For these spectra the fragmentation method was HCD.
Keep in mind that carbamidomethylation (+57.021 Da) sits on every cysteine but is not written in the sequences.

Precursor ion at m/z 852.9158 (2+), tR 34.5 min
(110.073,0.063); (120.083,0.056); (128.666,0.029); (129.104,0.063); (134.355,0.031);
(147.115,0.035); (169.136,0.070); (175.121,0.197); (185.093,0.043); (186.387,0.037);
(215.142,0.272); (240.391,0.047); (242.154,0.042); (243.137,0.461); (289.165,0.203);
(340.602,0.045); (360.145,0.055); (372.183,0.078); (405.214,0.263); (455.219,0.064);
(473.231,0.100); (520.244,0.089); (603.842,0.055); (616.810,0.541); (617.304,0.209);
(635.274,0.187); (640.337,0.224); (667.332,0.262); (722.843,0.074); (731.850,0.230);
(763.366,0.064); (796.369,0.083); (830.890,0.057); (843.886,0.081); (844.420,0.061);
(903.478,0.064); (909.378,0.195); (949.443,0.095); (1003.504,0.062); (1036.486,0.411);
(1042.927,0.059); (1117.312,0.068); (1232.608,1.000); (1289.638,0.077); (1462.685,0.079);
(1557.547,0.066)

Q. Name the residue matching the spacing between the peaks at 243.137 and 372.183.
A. gap=129.046; residue=glutamate (E); residue mass=129.043

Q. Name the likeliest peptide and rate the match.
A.
#1 LEETPVSWKDDTER (prob. 99%)

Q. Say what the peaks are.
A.
175.121 y1
405.214 y3
520.244 y4
635.274 y5
763.366 y6
949.443 y7
1036.486 y8
1232.608 y10
616.810 y10^2
667.332 y11^2
1462.685 y12
731.850 y12^2
796.369 y13^2
243.137 b2
372.183 b3
473.231 b4
722.843 y12-H2O^2
455.219 b4-H2O
215.142 a2
844.420 prec-NH3^2
360.145 internal EET

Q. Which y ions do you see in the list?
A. y1, y3, y4, y5, y6, y7, y8, y10, y11, y12 and y13.

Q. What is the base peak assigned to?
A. m/z: 1232.608 | Ion: y10 | Description: the last 10 residues (PVSWKDDTER), charge 1+